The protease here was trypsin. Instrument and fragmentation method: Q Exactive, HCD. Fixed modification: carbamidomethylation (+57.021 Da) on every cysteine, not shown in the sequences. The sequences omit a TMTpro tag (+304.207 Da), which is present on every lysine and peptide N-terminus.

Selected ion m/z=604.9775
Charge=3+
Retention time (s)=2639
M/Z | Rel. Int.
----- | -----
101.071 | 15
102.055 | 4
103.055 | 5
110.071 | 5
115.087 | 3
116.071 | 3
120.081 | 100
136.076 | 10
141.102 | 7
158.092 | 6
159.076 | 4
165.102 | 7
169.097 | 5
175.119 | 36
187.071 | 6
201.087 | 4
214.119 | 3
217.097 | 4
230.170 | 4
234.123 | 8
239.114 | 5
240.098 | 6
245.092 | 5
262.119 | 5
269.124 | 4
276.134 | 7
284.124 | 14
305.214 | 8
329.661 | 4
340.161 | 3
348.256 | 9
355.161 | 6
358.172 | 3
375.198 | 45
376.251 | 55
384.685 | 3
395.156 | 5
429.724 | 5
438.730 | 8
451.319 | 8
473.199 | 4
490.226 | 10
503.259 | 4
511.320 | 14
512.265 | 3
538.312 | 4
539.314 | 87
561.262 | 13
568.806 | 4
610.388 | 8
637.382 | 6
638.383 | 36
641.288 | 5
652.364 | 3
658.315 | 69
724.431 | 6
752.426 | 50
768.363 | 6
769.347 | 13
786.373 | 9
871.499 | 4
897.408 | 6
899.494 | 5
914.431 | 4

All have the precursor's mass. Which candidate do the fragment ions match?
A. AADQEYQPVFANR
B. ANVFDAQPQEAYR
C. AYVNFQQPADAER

C fits best. Matched b and y ions stand at 2 for A, 2 for B and 13 for C.

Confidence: 0.99
Peaks accounted for:
Imm-Q	101.071
Imm-E	102.055
Imm-F	120.081
Imm-Y	136.076
internal PA-CO	141.102
y1-NH3	158.092
internal AD-CO	159.076
internal PA	169.097
y1	175.119
internal AD	187.071
internal AE	201.087
internal VN	214.119
internal NF-CO	234.123
internal NF	262.119
internal FQ	276.134
internal PAD	284.124
intact tag	305.214
y6++	329.661
a1	348.256
internal PADA	355.161
y3-NH3	358.172
y3	375.198
b1	376.251
y7-H2O++	384.685
y4-NH3	473.199
y4	490.226
a2	511.320
b2	539.314
y5	561.262
a3	610.388
b3	638.383
y6-NH3	641.288
y6	658.315
a4	724.431
b4	752.426
y7-H2O	768.363
y7-NH3	769.347
y7	786.373
a5	871.499
y8-NH3	897.408
b5	899.494
y8	914.431